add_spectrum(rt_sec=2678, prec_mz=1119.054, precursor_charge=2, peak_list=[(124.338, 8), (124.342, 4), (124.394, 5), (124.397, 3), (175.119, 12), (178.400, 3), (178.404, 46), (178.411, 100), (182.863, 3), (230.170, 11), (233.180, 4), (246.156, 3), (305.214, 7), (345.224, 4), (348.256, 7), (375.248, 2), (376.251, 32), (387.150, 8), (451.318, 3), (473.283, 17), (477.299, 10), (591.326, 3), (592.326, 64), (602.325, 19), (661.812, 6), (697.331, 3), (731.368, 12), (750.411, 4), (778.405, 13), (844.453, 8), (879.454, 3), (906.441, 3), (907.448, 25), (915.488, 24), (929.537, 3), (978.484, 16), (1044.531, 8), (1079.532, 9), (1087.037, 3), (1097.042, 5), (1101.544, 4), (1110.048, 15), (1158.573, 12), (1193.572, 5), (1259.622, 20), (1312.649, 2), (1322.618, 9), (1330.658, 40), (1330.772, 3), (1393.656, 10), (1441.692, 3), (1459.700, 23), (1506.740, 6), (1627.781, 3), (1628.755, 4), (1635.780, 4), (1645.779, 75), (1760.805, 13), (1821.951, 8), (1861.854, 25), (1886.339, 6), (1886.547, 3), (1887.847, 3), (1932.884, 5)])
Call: (tmtpro)-ATDWEATNEAIEEQVAR
Chance of being right: 0.99
Other contenders: n/a
Molecular formula: C89[13C]7H150N24[15N]2O35 | Monoisotopic mass: 2236.0932 Da | Intensity explained: 70% | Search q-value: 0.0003 | Protein: OTU domain-containing protein 5 (OTUD5, Q96G74) | Residues: 388-404 | Organism: Homo sapiens | Measured neutral mass: 2236.093 Da | Order taken from the database: none
Fragment matches:
y1 175.119
y2 246.156
intact tag 305.214
y3 345.224
a1 348.256
b1 376.251
internal EEQ 387.150
y4 473.283
b2 477.299
b3 592.326
y5 602.325
y6 731.368
a4 750.411
b4 778.405
y7 844.453
a5 879.454
b5 907.448
y8 915.488
b6 978.484
y9 1044.531
b7 1079.532
p-H2O^2 1110.048
y10 1158.573
b8 1193.572
y11 1259.622
y12-H2O 1312.649
b9 1322.618
y12 1330.658
b10 1393.656
y13-H2O 1441.692
y13 1459.700
b11 1506.740
y14-H2O 1627.781
y14-NH3 1628.755
b12 1635.780
y14 1645.779
y15 1760.805
y16 1861.854

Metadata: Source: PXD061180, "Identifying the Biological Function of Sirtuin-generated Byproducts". Organism(s): Homo sapiens. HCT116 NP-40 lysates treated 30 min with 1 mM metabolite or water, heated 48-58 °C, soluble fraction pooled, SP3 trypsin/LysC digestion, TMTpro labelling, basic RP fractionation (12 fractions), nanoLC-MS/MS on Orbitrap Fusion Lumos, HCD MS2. Recorded for this sample: strain: HCT116; material: cell lysate; extract: soluble fraction after 48-58 °C heat gradient; multiplexed treatments: water control, O-acetyl-ADP-ribose, ADP-ribose, nicotinamide, NAD, AMP (1 mM each). enzyme=trypsin. Fragmentation by HCD; spectra measured on Orbitrap Fusion Lumos.